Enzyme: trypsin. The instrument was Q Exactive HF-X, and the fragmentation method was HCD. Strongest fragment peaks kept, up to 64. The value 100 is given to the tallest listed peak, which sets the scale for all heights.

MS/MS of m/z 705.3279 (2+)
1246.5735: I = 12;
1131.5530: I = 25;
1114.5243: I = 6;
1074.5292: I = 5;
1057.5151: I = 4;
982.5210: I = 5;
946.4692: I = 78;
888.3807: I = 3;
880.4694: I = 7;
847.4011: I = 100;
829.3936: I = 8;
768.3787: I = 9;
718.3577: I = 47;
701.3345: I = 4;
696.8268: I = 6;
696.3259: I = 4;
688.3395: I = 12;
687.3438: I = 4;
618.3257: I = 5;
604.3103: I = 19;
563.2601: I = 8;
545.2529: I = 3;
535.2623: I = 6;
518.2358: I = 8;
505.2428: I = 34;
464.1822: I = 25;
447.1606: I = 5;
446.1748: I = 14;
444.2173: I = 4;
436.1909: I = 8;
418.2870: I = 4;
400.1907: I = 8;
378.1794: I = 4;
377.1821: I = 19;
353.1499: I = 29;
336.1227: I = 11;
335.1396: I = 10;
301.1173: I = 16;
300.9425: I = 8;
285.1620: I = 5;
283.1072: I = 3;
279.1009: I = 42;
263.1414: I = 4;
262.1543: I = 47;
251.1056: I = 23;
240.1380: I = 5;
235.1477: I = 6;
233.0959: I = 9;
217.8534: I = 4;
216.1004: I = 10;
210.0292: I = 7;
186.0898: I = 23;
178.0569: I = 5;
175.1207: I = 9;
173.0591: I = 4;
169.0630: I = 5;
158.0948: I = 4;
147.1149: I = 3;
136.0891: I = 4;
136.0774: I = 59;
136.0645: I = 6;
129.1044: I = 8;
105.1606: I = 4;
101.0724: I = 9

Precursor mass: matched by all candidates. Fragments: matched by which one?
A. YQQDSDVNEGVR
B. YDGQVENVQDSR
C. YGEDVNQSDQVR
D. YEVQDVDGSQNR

Answer: B
The number of matched b and y ions is 2 for A, 14 for B, 3 for C and 2 for D.

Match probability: 99%
Peaks accounted for:
175.1207	y(1)
262.1543	y(2)
377.1821	y(3)
505.2428	y(4)
604.3103	y(5)
718.3577	y(6)
847.4011	y(7)
946.4692	y(8)
1074.5292	y(9)
1131.5530	y(10)
1246.5735	y(11)
279.1009	b(2)
336.1227	b(3)
464.1822	b(4)
158.0948	y(1)-NH3
701.3345	y(6)-NH3
829.3936	y(7)-H2O
1114.5243	y(10)-NH3
446.1748	b(4)-H2O
447.1606	b(4)-NH3
888.3807	b(8)-NH3
251.1056	a(2)
436.1909	a(4)
696.3259	parent-H2O++
173.0591	int DG
186.0898	int GQ
301.1173	int DGQ
101.0724	Q immonium
136.0774	Y immonium
696.8268	parent-H2O++ isotope